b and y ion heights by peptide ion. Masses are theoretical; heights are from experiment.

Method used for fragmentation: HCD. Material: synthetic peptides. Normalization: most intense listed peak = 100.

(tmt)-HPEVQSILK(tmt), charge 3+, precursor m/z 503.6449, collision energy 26
mz:245.1835; rel:3; annotation:y2^2+
mz:297.1659; rel:28; annotation:b3^2+
mz:301.7256; rel:2; annotation:y3^2+
mz:346.7001; rel:27; annotation:b4^2+
mz:367.2291; rel:23; annotation:b1
mz:376.2757; rel:44; annotation:y1
mz:409.2709; rel:2; annotation:y5^2+
mz:410.7294; rel:50; annotation:b5^2+
mz:454.2454; rel:42; annotation:b6^2+
mz:458.8051; rel:1; annotation:y6^2+
mz:489.3598; rel:100; annotation:y2
mz:510.7874; rel:4; annotation:b7^2+
mz:567.3295; rel:2; annotation:b8^2+
mz:571.8528; rel:4; annotation:y8^2+
mz:593.3245; rel:21; annotation:b3
mz:602.4438; rel:20; annotation:y3
mz:689.4759; rel:47; annotation:y4
mz:692.3929; rel:25; annotation:b4
mz:817.5345; rel:10; annotation:y5
mz:820.4515; rel:7; annotation:b5
mz:907.4835; rel:8; annotation:b6
mz:916.6029; rel:2; annotation:y6
mz:1020.5676; rel:2; annotation:b7

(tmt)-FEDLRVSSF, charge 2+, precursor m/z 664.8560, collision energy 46
mz:166.0863; rel:15; annotation:y1
mz:253.1183; rel:8; annotation:y2
mz:340.1503; rel:4; annotation:y3
mz:377.2386; rel:15; annotation:b1
mz:445.7503; rel:4; annotation:b5^2+
mz:506.2812; rel:20; annotation:b2
mz:595.3198; rel:7; annotation:y5
mz:621.3082; rel:100; annotation:b3
mz:708.4039; rel:43; annotation:y6
mz:734.3922; rel:14; annotation:b4
mz:823.4308; rel:3; annotation:y7
mz:952.4734; rel:3; annotation:y8

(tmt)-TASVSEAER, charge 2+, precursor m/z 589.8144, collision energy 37
mz:175.1190; rel:100; annotation:y1
mz:331.2179; rel:28; annotation:b1
mz:375.1987; rel:44; annotation:y3
mz:402.2550; rel:17; annotation:b2
mz:489.2870; rel:40; annotation:b3
mz:504.2412; rel:4; annotation:y4
mz:588.3555; rel:44; annotation:b4
mz:591.2733; rel:11; annotation:y5
mz:675.3875; rel:42; annotation:b5
mz:690.3417; rel:10; annotation:y6
mz:777.3737; rel:26; annotation:y7
mz:804.4301; rel:79; annotation:b6
mz:848.4108; rel:45; annotation:y8
mz:875.4672; rel:44; annotation:b7
mz:1004.5098; rel:45; annotation:b8

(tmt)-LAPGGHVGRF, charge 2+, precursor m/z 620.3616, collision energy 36
mz:166.0863; rel:13; annotation:y1
mz:322.1874; rel:3; annotation:y2
mz:343.2543; rel:90; annotation:b1
mz:379.2088; rel:11; annotation:y3
mz:381.7266; rel:78; annotation:b6^2+
mz:413.7196; rel:8; annotation:y8^2+
mz:414.2914; rel:91; annotation:b2
mz:431.2608; rel:13; annotation:b7^2+
mz:459.7716; rel:7; annotation:b8^2+
mz:478.2773; rel:7; annotation:y4
mz:537.8221; rel:36; annotation:b9^2+
mz:568.3656; rel:4; annotation:b4
mz:615.3362; rel:6; annotation:y5
mz:625.3871; rel:32; annotation:b5
mz:672.3576; rel:4; annotation:y6
mz:729.3791; rel:7; annotation:y7
mz:762.4460; rel:18; annotation:b6
mz:826.4318; rel:100; annotation:y8
mz:861.5144; rel:6; annotation:b7
mz:897.4689; rel:57; annotation:y9
mz:918.5359; rel:6; annotation:b8

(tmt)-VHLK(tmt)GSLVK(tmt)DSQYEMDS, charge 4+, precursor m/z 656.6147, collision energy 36
mz:106.0499; rel:14; annotation:y1
mz:221.0768; rel:26; annotation:y2
mz:312.8847; rel:2; annotation:b4^3+
mz:329.2386; rel:12; annotation:b1
mz:331.8918; rel:1; annotation:b5^3+
mz:352.1173; rel:5; annotation:y3
mz:360.9025; rel:5; annotation:b6^3+
mz:398.5972; rel:4; annotation:b7^3+
mz:431.6200; rel:2; annotation:b8^3+
mz:466.2975; rel:7; annotation:b2
mz:468.8234; rel:7; annotation:b4^2+
mz:497.3341; rel:2; annotation:b5^2+
mz:540.8502; rel:5; annotation:b6^2+
mz:550.7060; rel:18; annotation:b9^3+
mz:579.3816; rel:3; annotation:b3
mz:589.0483; rel:46; annotation:b10^3+
mz:597.3922; rel:8; annotation:b7^2+
mz:618.0590; rel:24; annotation:b11^3+
mz:646.9264; rel:3; annotation:b8^2+
mz:660.7452; rel:100; annotation:b12^3+
mz:715.0996; rel:42; annotation:b13^3+
mz:758.1138; rel:78; annotation:b14^3+
mz:801.7939; rel:5; annotation:b15^3+
mz:840.1363; rel:9; annotation:b16^3+
mz:883.0688; rel:1; annotation:b10^2+
mz:926.5848; rel:1; annotation:b11^2+
mz:990.6141; rel:1; annotation:b12^2+

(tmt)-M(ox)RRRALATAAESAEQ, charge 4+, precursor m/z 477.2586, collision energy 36
mz:147.0764; rel:100; annotation:y1
mz:276.1190; rel:4; annotation:y2
mz:401.2432; rel:1; annotation:b8^3+
mz:424.9222; rel:10; annotation:b9^3+
mz:448.6012; rel:26; annotation:b10^3+
mz:491.6154; rel:42; annotation:b11^3+
mz:520.6261; rel:23; annotation:b12^3+
mz:533.3067; rel:1; annotation:b2
mz:544.3051; rel:7; annotation:b13^3+
mz:587.3193; rel:4; annotation:b14^3+
mz:601.3611; rel:1; annotation:b8^2+
mz:636.8796; rel:8; annotation:b9^2+
mz:672.3982; rel:9; annotation:b10^2+
mz:736.9195; rel:11; annotation:b11^2+
mz:780.4355; rel:4; annotation:b12^2+
mz:815.9541; rel:3; annotation:b13^2+

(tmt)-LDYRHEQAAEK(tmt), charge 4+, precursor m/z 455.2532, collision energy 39
mz:288.6814; rel:1; annotation:y3^2+
mz:305.5064; rel:6; annotation:b5^3+
mz:348.5206; rel:18; annotation:b6^3+
mz:376.2757; rel:97; annotation:y1
mz:389.2265; rel:24; annotation:b4^2+
mz:391.2068; rel:69; annotation:b7^3+
mz:414.8858; rel:15; annotation:b8^3+
mz:438.5648; rel:2; annotation:b9^3+
mz:457.7559; rel:43; annotation:b5^2+
mz:505.3183; rel:100; annotation:y2
mz:522.2772; rel:76; annotation:b6^2+
mz:576.3555; rel:48; annotation:y3
mz:586.3065; rel:58; annotation:b7^2+
mz:621.3445; rel:2; annotation:b3
mz:621.8251; rel:24; annotation:b8^2+
mz:647.3926; rel:16; annotation:y4
mz:657.3436; rel:8; annotation:b9^2+
mz:777.4457; rel:3; annotation:b4

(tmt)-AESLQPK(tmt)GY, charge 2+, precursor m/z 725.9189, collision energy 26
mz:301.2073; rel:13; annotation:b1
mz:430.2499; rel:22; annotation:b2
mz:517.2819; rel:13; annotation:b3
mz:596.3605; rel:3; annotation:y3
mz:606.8713; rel:40; annotation:b7^2+
mz:630.3660; rel:24; annotation:b4
mz:635.3820; rel:22; annotation:b8^2+
mz:693.4133; rel:100; annotation:y4
mz:758.4246; rel:90; annotation:b5
mz:821.4719; rel:16; annotation:y5
mz:934.5559; rel:9; annotation:y6
mz:1021.5880; rel:21; annotation:y7
mz:1150.6306; rel:16; annotation:y8

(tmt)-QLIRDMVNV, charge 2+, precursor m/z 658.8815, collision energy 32
mz:118.0863; rel:2; annotation:y1
mz:232.1292; rel:35; annotation:y2
mz:331.1976; rel:5; annotation:y3
mz:358.2288; rel:34; annotation:b1
mz:370.7527; rel:16; annotation:b4^2+
mz:428.2661; rel:100; annotation:b5^2+
mz:471.3128; rel:17; annotation:b2
mz:493.7864; rel:26; annotation:b6^2+
mz:543.3206; rel:39; annotation:b7^2+
mz:584.3969; rel:16; annotation:b3
mz:600.3420; rel:96; annotation:b8^2+
mz:733.3661; rel:9; annotation:y6
mz:846.4502; rel:11; annotation:y7
mz:855.5250; rel:4; annotation:b5
mz:959.5342; rel:26; annotation:y8
mz:986.5654; rel:6; annotation:b6
mz:1085.6339; rel:10; annotation:b7

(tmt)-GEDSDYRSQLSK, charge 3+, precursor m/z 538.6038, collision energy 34
mz:147.1128; rel:17; annotation:y1
mz:234.1448; rel:18; annotation:y2
mz:347.2289; rel:3; annotation:y3
mz:416.2343; rel:4; annotation:b2
mz:441.2456; rel:100; annotation:y7^2+
mz:498.7591; rel:1; annotation:y8^2+
mz:526.7460; rel:3; annotation:b7^2+
mz:531.2612; rel:21; annotation:b3
mz:542.2751; rel:12; annotation:y9^2+
mz:562.3195; rel:2; annotation:y5
mz:570.2620; rel:4; annotation:b8^2+
mz:618.2932; rel:2; annotation:b4
mz:634.2913; rel:39; annotation:b9^2+
mz:690.8333; rel:24; annotation:b10^2+
mz:733.3202; rel:61; annotation:b5
mz:734.3493; rel:41; annotation:b11^2+

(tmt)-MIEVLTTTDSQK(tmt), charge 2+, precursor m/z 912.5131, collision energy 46
mz:361.2107; rel:94; annotation:b1
mz:376.2757; rel:23; annotation:y1
mz:474.2948; rel:41; annotation:b2
mz:504.3343; rel:7; annotation:y2
mz:591.3663; rel:22; annotation:y3
mz:603.3373; rel:100; annotation:b3
mz:702.4058; rel:29; annotation:b4
mz:706.3933; rel:4; annotation:y4
mz:807.4410; rel:3; annotation:y5
mz:815.4898; rel:10; annotation:b5
mz:908.4886; rel:3; annotation:y6
mz:916.5375; rel:2; annotation:b6
mz:1009.5363; rel:2; annotation:y7
mz:1122.6204; rel:1; annotation:y8

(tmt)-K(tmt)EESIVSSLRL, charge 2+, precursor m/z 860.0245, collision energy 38
mz:132.1019; rel:3; annotation:y1
mz:288.2030; rel:30; annotation:y2
mz:401.2871; rel:17; annotation:y3
mz:488.3191; rel:18; annotation:y4
mz:523.3184; rel:95; annotation:b5^2+
mz:572.8525; rel:100; annotation:b6^2+
mz:575.3511; rel:21; annotation:y5
mz:587.4281; rel:54; annotation:b1
mz:616.3685; rel:77; annotation:b7^2+
mz:659.8846; rel:58; annotation:b8^2+
mz:674.4196; rel:22; annotation:y6
mz:716.4707; rel:42; annotation:b2
mz:787.5036; rel:13; annotation:y7
mz:794.4772; rel:79; annotation:b10^2+
mz:845.5133; rel:52; annotation:b3
mz:874.5356; rel:53; annotation:y8
mz:932.5453; rel:30; annotation:b4
mz:1003.5782; rel:31; annotation:y9
mz:1045.6294; rel:30; annotation:b5
mz:1132.6208; rel:31; annotation:y10
mz:1144.6978; rel:27; annotation:b6
mz:1231.7299; rel:13; annotation:b7
mz:1318.7618; rel:8; annotation:b8
mz:1431.8459; rel:18; annotation:b9

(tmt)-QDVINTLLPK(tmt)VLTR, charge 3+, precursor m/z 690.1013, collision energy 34
mz:175.1190; rel:65; annotation:y1
mz:276.1666; rel:13; annotation:y2
mz:358.2288; rel:35; annotation:b1
mz:389.2507; rel:10; annotation:y3
mz:471.8185; rel:100; annotation:y6^2+
mz:473.2557; rel:86; annotation:b2
mz:488.3191; rel:9; annotation:y4
mz:528.3605; rel:36; annotation:y7^2+
mz:572.3242; rel:45; annotation:b3
mz:584.9026; rel:15; annotation:y8^2+
mz:635.4265; rel:16; annotation:y9^2+
mz:685.4082; rel:45; annotation:b4
mz:692.4479; rel:21; annotation:y10^2+
mz:748.9899; rel:18; annotation:y11^2+
mz:790.9924; rel:9; annotation:b10^2+
mz:798.5241; rel:45; annotation:y12^2+
mz:799.4511; rel:18; annotation:b5
mz:840.5267; rel:7; annotation:b11^2+
mz:845.5770; rel:2; annotation:y5
mz:856.0376; rel:20; annotation:y13^2+
mz:897.0687; rel:8; annotation:b12^2+
mz:900.4988; rel:27; annotation:b6
mz:942.6298; rel:76; annotation:y6
mz:947.5925; rel:24; annotation:b13^2+
mz:1013.5829; rel:19; annotation:b7
mz:1055.7139; rel:17; annotation:y7
mz:1126.6670; rel:11; annotation:b8
mz:1168.7979; rel:4; annotation:y8
mz:1269.8456; rel:2; annotation:y9

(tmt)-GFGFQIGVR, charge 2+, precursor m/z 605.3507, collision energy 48
mz:175.1190; rel:100; annotation:y1
mz:274.1874; rel:7; annotation:y2
mz:287.1917; rel:37; annotation:b1
mz:331.2088; rel:14; annotation:y3
mz:434.2601; rel:25; annotation:b2
mz:444.2929; rel:9; annotation:y4
mz:491.2816; rel:90; annotation:b3
mz:572.3515; rel:3; annotation:y5
mz:638.3500; rel:42; annotation:b4
mz:719.4199; rel:2; annotation:y6
mz:766.4086; rel:28; annotation:b5
mz:776.4413; rel:4; annotation:y7
mz:879.4926; rel:2; annotation:b6
mz:923.5098; rel:1; annotation:y8
mz:936.5141; rel:2; annotation:b7